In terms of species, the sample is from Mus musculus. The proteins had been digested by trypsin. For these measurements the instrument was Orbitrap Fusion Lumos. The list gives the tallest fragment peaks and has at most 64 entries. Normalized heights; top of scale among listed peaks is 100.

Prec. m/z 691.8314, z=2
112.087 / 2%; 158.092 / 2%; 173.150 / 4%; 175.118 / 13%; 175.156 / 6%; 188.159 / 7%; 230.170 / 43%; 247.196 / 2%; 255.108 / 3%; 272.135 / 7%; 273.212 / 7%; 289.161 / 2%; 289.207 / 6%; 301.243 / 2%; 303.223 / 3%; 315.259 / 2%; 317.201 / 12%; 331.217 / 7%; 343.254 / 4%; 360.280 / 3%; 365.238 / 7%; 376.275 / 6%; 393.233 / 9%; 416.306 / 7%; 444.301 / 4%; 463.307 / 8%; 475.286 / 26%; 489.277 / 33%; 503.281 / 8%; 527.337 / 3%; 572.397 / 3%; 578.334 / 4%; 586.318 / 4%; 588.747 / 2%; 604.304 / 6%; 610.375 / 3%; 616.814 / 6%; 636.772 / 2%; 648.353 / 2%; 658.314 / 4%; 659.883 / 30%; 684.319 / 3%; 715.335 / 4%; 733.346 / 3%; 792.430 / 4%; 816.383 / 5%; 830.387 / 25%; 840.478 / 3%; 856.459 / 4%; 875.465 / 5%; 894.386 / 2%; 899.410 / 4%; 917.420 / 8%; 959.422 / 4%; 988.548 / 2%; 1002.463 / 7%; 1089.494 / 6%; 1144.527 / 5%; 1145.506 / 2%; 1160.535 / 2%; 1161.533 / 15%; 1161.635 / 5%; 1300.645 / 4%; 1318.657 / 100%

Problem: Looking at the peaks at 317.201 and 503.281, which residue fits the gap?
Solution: With a residue mass of 186.079, tryptophan (W) matches the gap of 186.080.

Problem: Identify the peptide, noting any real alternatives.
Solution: [TMT6plex]-SWM[Oxidation]EDSLNR [0.99]

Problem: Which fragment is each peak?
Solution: 112.087: R-NH3 immonium | 158.092: y1-NH3 | 175.118: y1 | 230.170: tag ion | 272.135: y2-NH3 | 289.161: y2 | 289.207: a1 | 317.201: b1 | 475.286: a2 | 489.277: y4 | 503.281: b2 | 586.318: b3-CH4SO | 604.304: y5 | 715.335: y6-H2O | 733.346: y6 | 816.383: y7-CH4SO | 830.387: b5-CH4SO | 894.386: b5 | 917.420: b6-CH4SO | 1002.463: y8-CH4SO

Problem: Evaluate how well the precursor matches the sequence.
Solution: The expected m/z is 691.8322, making the error -1.2 ppm.

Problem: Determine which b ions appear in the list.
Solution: b1, b2 and b5.

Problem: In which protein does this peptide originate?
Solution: Cytoplasmic polyadenylation element-binding protein 4 (Cpeb4, Q7TN98), residues 359 to 367.